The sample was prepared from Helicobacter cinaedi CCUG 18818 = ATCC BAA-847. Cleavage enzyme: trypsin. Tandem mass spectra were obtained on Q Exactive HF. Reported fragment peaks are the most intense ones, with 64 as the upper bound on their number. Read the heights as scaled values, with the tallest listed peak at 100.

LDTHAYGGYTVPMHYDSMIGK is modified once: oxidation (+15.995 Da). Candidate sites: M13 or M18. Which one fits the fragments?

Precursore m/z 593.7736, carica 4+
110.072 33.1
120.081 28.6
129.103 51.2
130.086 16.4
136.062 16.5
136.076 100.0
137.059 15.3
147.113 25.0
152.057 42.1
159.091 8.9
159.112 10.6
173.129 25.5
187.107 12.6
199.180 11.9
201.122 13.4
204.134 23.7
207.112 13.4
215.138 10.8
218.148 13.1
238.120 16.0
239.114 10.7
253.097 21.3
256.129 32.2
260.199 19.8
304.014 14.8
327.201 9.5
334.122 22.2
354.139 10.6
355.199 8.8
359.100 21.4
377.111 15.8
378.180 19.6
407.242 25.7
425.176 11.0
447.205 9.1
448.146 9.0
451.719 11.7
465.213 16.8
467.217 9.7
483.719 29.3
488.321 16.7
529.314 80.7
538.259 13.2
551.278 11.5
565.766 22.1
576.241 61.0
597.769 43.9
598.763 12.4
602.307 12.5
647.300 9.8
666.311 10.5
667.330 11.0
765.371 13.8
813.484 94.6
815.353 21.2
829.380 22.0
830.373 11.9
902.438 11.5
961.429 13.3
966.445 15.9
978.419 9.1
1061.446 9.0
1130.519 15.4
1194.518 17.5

Ion evidence (y8++ at 483.719, y7 at 829.380 and y8 at 966.445) fits M18, not M13. Site assignment: M18 (LDTHAYGGYTVPMHYDSM(+15.99)IGK).

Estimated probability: 0.99
Fragment ions: y1 at 147.11; y2 at 204.13; y3++ at 159.11; y5 at 551.28; y6 at 666.31; y7 at 829.38; y8 at 966.45; y8++ at 483.72; y10 at 1194.52; y10++ at 597.77; y11++ at 647.30; b4 at 467.22; b5 at 538.26; b8 at 815.35; b9 at 978.42; y1-H2O at 129.10; y1-NH3 at 130.09; y2-NH3 at 187.11; y7-CH4SO at 765.37; y8-CH4SO at 902.44; y8-CH4SO++ at 451.72; y10-CH4SO at 1130.52; y10-CH4SO++ at 565.77; a2 at 201.12; internal-DTH at 354.14; internal-DTHA at 425.18; imm. H at 110.07; imm. Y at 136.08